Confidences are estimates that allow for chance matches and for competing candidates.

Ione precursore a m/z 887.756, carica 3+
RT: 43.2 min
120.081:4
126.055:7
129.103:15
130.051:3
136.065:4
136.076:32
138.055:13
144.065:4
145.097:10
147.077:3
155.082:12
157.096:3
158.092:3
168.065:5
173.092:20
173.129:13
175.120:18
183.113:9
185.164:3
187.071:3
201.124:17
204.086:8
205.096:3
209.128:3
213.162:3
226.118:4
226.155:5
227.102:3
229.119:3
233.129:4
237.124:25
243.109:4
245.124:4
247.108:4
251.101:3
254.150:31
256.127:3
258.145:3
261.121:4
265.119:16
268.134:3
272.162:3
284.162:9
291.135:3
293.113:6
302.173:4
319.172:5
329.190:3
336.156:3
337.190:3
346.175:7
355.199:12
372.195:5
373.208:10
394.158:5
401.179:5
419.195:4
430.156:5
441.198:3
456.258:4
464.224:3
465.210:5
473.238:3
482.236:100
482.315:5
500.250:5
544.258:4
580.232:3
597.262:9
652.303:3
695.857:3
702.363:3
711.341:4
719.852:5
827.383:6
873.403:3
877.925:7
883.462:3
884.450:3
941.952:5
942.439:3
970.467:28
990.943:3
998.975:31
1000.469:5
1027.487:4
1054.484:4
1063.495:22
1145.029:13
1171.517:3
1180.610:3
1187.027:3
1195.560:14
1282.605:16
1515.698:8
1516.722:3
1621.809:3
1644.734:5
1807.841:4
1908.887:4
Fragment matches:
* 175.120 = y1
* 319.172 = y3
* 482.236 = y4
* 597.262 = y5
* 873.403 = y7
* 970.467 = y8
* 1282.605 = y11
* 719.852 = y12²⁺
* 877.925 = y15²⁺
* 941.952 = y16²⁺
* 998.975 = y18²⁺
* 1063.495 = y19²⁺
* 1145.029 = y20²⁺
* 1195.560 = y21²⁺
* 173.092 = b2
* 272.162 = b3
* 373.208 = b4
* 158.092 = y1-NH3
* 245.124 = y2-NH3
* 464.224 = y4-H2O
* 465.210 = y4-NH3
* 580.232 = y5-NH3
* 711.341 = y12-NH3²⁺
* 1054.484 = y19-H2O²⁺
* 155.082 = b2-H2O
* 254.150 = b3-H2O
* 355.199 = b4-H2O
* 145.097 = a2
* 173.129 = int. TV-CO
* 183.113 = int. TV-H2O
* 187.071 = int. EG
* 201.124 = int. TV
* 226.118 = int. QP
* 229.119 = int. ID
* 233.129 = int. PY-CO
* 237.124 = int. TY-CO
* 243.109 = int. GGQ
* 247.108 = int. TY-H2O
* 261.121 = int. PY
* 265.119 = int. TY
* 284.162 = int. TVT-H2O
* 293.113 = int. YE
* 302.173 = int. TVT
* 394.158 = int. TYE
* 136.076 = immonium Y
ID: ATVTYEGGQTSQRPSQPYIDYGSR (confident, 99%)
Mods: none
Chemical formula: C114H173N33O41
Matched intensity: 71%
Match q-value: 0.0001
Cleavage: one end was not made by the enzyme
Order not fixed by the main ion series: A1-T2, T10-Q12, P14-Q16, Y18-I19, G22-S23

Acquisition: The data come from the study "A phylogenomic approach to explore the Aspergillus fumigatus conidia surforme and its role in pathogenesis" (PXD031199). The sample: material: conidial surface peptides (trypsin shaving); medium: potato dextrose agar. Peptides were produced with trypsin as the protease. Data were collected on Q Exactive HF.